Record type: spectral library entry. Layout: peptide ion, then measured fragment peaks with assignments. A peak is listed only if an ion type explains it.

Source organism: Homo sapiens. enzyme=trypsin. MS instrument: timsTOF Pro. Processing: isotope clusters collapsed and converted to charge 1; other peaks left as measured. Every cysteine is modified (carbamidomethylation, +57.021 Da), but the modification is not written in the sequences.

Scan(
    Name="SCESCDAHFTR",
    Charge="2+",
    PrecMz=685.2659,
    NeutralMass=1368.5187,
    mz=[248.067, 324.127, 377.110, 423.233, 464.141, 542.286, 543.267, 560.299, 631.334, 676.260, 746.366, 810.235, 906.394, 929.279, 993.413, 1104.445, 1122.468, 1369.529],
    intensity=[2, 3, 11, 11, 2, 2, 2, 28, 4, 7, 16, 2, 19, 3, 19, 10, 28, 100],
    annotation=["b2+", "internal DAH", "b3+", "y3+", "b4+", "y4-H2O+", "y4-NH3+", "y4+", "y5+", "prec-H2O++", "y6+", "b7+", "y7+", "b8-H2O+", "y8+", "y9-H2O+", "y9+", "prec+"]
)
ID confidence: confident